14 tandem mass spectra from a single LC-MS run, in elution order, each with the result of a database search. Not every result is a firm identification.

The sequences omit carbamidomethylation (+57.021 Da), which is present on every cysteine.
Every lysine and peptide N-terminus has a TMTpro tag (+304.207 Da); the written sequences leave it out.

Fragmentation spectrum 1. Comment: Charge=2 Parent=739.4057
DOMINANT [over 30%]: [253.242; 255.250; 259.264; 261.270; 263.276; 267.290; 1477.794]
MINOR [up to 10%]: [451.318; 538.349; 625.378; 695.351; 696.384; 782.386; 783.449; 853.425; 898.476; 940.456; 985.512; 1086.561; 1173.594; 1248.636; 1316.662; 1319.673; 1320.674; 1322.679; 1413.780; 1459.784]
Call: STSDSASSK (90%)
Elemental formula: C48[13C]14H106N12[15N]4O24 | Stretches of unproven order: none
Annotation: 451.32 y1+, 538.35 y2+, 625.38 y3+, 783.45 y5+, 898.48 y6+, 985.51 y7+, 1086.56 y8+, 695.35 b4+, 782.39 b5+, 853.43 b6+, 940.46 b7+, 1477.79 p+

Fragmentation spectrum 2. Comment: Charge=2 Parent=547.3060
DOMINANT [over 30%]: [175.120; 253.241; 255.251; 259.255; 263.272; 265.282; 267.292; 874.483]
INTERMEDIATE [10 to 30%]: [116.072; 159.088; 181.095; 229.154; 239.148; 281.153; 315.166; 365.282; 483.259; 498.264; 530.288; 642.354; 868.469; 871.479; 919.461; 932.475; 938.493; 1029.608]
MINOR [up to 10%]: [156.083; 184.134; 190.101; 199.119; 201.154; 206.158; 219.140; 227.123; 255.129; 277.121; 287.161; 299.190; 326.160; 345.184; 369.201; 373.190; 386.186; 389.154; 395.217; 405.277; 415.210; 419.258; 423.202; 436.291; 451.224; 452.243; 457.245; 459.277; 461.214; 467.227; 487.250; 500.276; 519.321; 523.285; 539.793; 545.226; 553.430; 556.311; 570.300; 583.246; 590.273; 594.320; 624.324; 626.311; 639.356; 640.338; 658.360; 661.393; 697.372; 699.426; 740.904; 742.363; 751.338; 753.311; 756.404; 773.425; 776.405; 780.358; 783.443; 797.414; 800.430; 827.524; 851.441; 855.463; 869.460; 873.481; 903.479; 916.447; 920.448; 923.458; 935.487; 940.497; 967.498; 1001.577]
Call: M(ox)AAPIDR (85%)
Elemental formula: C40[13C]7H81N11[15N]2O14S | Stretches of unproven order: P4-D6
Annotation: 175.12 y1+, 500.28 y4+, 642.35 y6+, 452.24 b1+, 523.29 b2+, 594.32 b3+, 483.26 y4-NH3+

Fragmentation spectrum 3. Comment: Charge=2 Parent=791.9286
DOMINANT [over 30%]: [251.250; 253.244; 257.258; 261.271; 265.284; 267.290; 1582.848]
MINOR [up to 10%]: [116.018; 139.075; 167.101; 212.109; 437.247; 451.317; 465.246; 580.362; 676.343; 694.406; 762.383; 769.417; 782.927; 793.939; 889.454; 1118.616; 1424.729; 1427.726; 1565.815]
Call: CPNNVNEK (90%)
Elemental formula: C54[13C]14H113N15[15N]4O21S | Stretches of unproven order: P2-N3, N4-V5
Annotation: 451.32 y1+, 580.36 y2+, 694.41 y3+, 1118.62 y7+, 465.25 b1+, 676.34 b3+, 889.45 b5+, 437.25 a1+, 782.93 p-H2O++, 1582.85 p+

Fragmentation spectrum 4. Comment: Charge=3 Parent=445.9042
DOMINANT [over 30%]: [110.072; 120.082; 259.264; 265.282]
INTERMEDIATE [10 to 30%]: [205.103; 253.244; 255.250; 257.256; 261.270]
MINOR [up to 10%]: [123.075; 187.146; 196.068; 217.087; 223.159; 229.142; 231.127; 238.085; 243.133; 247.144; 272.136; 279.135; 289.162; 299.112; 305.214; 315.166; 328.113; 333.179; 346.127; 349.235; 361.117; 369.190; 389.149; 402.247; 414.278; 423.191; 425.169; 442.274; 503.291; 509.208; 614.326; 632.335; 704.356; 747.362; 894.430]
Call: HFDETINR (99%)
Elemental formula: C52[13C]7H91N15[15N]2O18 | Protein match: Dolichyl-diphosphooligosaccharide--protein glycosyltransferase subunit 1 (Rpn1, G3HID0) | Species: Cricetulus griseus | Stretches of unproven order: N7-R8
Annotation: 289.16 y2+, 402.25 y3+, 503.29 y4+, 632.34 y5+, 747.36 y6+, 894.43 y7+, 442.27 b1+, 704.36 b3+, 272.14 y2-NH3+, 614.33 y5-H2O+, 414.28 a1+, 110.07 Imm-H, 120.08 Imm-F, 305.21 intact tag

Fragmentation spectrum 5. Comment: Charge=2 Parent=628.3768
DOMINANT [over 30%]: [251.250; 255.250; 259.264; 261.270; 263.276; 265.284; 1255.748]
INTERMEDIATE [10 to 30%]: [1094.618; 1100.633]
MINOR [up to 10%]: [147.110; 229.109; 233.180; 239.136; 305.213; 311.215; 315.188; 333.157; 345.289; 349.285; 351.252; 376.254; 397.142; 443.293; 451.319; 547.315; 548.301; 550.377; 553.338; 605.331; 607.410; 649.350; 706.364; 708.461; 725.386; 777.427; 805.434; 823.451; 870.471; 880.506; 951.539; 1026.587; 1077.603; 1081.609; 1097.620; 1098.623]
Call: AGDTGVK (90%)
Elemental formula: C42[13C]14H96N10[15N]4O17 | Stretches of unproven order: G2-D3
Annotation: 451.32 y1+, 607.41 y3+, 708.46 y4+, 880.51 y6+, 376.25 b1+, 548.30 b3+, 649.35 b4+, 706.36 b5+, 805.43 b6+, 1255.75 p+, 305.21 intact tag

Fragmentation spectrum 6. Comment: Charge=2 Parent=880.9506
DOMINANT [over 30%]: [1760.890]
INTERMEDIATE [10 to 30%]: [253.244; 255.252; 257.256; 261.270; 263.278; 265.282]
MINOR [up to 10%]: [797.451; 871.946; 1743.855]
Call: NCAQGEGSMAK (60%)
Annotation: 797.45 y5+, 871.95 p-H2O++, 1760.89 p+

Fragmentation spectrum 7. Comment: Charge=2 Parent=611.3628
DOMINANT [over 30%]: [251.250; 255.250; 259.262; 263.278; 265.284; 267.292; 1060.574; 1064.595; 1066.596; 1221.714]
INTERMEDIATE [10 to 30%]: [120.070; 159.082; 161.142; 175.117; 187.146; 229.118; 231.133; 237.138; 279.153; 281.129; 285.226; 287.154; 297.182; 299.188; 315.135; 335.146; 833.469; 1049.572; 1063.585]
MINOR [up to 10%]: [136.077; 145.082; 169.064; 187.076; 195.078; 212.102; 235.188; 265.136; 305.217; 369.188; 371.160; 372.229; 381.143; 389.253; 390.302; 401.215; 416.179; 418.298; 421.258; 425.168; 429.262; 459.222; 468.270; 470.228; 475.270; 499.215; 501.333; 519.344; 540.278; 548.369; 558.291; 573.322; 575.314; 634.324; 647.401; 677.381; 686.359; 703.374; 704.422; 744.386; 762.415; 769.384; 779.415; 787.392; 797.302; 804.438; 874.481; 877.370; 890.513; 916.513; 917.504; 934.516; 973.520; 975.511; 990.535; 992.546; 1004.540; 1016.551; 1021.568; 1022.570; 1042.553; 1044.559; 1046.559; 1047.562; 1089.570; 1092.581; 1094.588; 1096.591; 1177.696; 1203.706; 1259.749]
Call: LTQGETLR (90%)
Elemental formula: C46[13C]7H93N13[15N]2O17 | Protein match: Delta(24)-sterol reductase (Dhcr24, A0A8C2N0T1) | Species: Cricetulus griseus | Stretches of unproven order: none
Annotation: 175.12 y1+, 389.25 y3+, 575.31 y5+, 703.37 y6+, 418.30 b1+, 519.34 b2+, 647.40 b3+, 704.42 b4+, 833.47 b5+, 934.52 b6+, 372.23 y3-NH3+, 558.29 y5-NH3+, 279.15 y5-H2O++, 787.39 y7-NH3+, 501.33 b2-H2O+, 916.51 b6-H2O+, 917.50 b6-NH3+, 390.30 a1+, 1221.71 p+

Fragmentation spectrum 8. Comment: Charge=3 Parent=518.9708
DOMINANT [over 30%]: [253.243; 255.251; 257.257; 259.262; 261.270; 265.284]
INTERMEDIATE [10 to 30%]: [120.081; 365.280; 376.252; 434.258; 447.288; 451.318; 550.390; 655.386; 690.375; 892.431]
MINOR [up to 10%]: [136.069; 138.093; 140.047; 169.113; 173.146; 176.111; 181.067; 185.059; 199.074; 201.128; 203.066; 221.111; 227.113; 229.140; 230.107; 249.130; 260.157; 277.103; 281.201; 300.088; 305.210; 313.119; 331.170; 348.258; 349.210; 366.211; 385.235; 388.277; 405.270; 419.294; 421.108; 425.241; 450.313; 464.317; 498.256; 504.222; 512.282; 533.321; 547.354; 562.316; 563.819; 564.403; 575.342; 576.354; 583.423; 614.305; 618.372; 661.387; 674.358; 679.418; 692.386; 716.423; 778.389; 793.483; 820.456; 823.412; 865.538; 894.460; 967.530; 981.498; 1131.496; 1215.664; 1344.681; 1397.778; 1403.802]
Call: AAQDSDLVK (90%)
Elemental formula: C55[13C]14H117N13[15N]4O22 | Stretches of unproven order: S5-D6
Annotation: 451.32 y1+, 550.39 y2+, 865.54 y5+, 376.25 b1+, 447.29 b2+, 575.34 b3+, 690.38 b4+, 892.43 b6+, 348.26 a1+, 419.29 a2+, 547.35 a3+

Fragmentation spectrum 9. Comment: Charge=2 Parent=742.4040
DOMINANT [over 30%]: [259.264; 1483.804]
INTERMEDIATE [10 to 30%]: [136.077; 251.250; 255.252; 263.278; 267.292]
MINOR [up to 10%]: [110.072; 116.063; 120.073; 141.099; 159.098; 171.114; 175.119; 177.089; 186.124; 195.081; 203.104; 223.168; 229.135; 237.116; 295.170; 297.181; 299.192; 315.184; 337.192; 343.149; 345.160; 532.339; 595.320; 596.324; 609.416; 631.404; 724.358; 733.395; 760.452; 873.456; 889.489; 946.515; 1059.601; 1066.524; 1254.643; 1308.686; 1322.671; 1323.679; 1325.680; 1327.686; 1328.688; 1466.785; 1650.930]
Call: LNVEEGLYSR (90%)
Elemental formula: C59[13C]7H107N15[15N]2O21 | Stretches of unproven order: Y8-S9
Annotation: 175.12 y1+, 595.32 y5+, 724.36 y6+, 1066.52 y9+, 532.34 b2+, 631.40 b3+, 760.45 b4+, 889.49 b5+, 946.52 b6+, 1059.60 b7+, 733.40 p-H2O++, 1483.80 p+, 136.08 Imm-Y

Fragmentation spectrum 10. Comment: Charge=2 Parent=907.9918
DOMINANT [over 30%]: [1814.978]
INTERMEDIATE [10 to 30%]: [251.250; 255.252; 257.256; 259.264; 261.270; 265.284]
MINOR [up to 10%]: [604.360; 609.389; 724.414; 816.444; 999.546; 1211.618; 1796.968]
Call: GELPDFQDGTK (90%)
Elemental formula: C68[13C]14H129N15[15N]4O26 | Protein match: AH receptor-interacting protein (Aip, G3I3Z1) | Species: Cricetulus griseus | Stretches of unproven order: G1-L3, P4-D5, F6-Q7, G9-K11
Annotation: 609.39 y3+, 724.41 y4+, 999.55 y6+, 1211.62 y8+, 604.36 b3+, 816.44 b5+, 1814.98 p+

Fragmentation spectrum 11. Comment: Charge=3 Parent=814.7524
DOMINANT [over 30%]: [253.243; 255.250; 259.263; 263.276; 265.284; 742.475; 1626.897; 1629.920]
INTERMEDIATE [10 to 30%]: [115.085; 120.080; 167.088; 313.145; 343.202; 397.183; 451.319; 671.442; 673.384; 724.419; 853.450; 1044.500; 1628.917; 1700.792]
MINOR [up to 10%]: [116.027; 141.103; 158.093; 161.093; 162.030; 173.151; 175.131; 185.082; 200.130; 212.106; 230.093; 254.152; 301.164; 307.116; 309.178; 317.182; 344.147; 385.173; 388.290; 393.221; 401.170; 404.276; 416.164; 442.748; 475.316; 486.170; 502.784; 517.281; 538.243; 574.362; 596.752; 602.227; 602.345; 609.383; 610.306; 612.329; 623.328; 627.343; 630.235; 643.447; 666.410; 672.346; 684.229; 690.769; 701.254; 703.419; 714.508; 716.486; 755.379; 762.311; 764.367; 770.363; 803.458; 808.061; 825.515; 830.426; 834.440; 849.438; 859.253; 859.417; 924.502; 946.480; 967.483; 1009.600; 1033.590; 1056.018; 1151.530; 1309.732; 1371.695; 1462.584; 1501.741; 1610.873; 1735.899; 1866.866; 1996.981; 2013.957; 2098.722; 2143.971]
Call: VAPVAPCENEFAEDSAK (99%)
Elemental formula: C94[13C]14H170N22[15N]4O35S | Stretches of unproven order: P3-V4, P6-E10, S15-A16
Annotation: 451.32 y1+, 609.38 y3+, 724.42 y4+, 853.45 y5+, 924.50 y6+, 1700.79 y12+, 404.28 b1+, 475.32 b2+, 671.44 b4+, 742.48 b5+, 1371.70 b10+, 1501.74 b11-NH3+, 643.45 a4+, 120.08 Imm-F

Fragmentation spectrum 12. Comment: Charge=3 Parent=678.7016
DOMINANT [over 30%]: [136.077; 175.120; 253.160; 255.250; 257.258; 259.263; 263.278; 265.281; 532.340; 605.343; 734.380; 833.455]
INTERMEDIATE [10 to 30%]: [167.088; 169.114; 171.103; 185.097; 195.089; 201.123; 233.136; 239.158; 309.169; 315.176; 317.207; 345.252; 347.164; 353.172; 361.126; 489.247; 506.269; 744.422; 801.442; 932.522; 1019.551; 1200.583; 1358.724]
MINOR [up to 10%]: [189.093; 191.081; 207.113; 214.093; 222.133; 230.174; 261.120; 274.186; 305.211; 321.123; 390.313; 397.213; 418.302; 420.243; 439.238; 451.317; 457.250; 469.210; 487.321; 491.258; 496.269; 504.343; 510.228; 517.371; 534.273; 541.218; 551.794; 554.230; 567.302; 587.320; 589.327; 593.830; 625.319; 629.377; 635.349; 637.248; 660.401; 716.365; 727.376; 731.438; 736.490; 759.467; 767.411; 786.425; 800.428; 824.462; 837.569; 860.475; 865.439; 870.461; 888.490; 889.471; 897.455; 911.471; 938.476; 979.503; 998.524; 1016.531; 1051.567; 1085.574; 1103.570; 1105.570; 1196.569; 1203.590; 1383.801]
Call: NIQVYNPTPNSLDVR (90%)
Elemental formula: C83[13C]7H145N23[15N]2O28 | Stretches of unproven order: N1-I2, Y5-N6, P7-T8, P9-N10, S11-D13
Annotation: 175.12 y1+, 274.19 y2+, 589.33 y5+, 800.43 y7+, 998.52 y9+, 532.34 b2+, 660.40 b3+, 759.47 b4+, 491.26 y9-NH3++, 1019.55 b6-NH3+, 504.34 a2+, 136.08 Imm-Y, 305.21 intact tag
Probably mixed in: INPDGSQSVVEVPYAR/3 at m/z 679.03, with 506.27 y4+, 605.34 y5+, 734.38 y6+, 744.42 b4+, 801.44 b5+, 833.46 y7+, 932.52 y8+, 1016.53 b7+, 1103.57 b8+

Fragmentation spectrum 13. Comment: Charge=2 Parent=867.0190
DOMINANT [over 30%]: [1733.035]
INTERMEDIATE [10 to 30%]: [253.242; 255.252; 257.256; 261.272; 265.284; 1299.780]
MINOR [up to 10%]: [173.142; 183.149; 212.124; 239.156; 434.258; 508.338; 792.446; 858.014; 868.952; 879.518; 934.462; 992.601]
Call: EPPLLELEGK (90%)
Elemental formula: C67[13C]14H135N13[15N]4O23 | Protein match: Adenylyl cyclase-associated protein (Cap1, G3HN88) | Species: Cricetulus griseus | Stretches of unproven order: P2-L4, E6-E8, G9-K10
Annotation: 508.34 y2+, 879.52 y5+, 992.60 y6+, 1299.78 y9+, 434.26 b1+, 858.01 p-H2O++, 1733.04 p+

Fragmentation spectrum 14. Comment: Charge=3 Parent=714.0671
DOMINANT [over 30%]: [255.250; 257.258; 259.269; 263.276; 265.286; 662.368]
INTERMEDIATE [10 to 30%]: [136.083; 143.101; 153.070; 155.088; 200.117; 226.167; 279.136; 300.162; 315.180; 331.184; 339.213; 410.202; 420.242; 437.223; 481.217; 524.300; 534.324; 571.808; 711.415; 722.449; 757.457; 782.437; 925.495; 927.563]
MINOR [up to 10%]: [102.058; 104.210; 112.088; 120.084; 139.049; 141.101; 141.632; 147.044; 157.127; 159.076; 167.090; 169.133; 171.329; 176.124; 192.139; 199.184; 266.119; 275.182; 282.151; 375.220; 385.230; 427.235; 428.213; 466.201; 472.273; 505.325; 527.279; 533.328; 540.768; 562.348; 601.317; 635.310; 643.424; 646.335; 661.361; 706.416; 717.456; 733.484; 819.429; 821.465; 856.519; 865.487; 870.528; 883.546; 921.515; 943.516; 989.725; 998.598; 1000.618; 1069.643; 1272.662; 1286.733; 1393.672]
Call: DLEPPSQAAGINLEIIR (99%)
Elemental formula: C88[13C]7H159N23[15N]2O30 | Stretches of unproven order: P4-S6, L13-R17
Annotation: 643.42 y5+, 757.46 y6+, 870.53 y7+, 927.56 y8+, 998.60 y9+, 1069.64 y10+, 420.24 b1+, 533.33 b2+, 662.37 b3+, 943.52 b6+, 925.50 b6-H2O+, 505.33 a2+, 112.09 Imm-R-NH3

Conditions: Sample species: Cricetulus griseus. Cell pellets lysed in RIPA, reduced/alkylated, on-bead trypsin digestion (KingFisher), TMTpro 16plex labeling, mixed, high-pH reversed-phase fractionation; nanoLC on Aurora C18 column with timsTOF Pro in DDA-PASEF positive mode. Proteolysis was carried out with trypsin. The mass spectrometer used for acquisition was timsTOF Pro.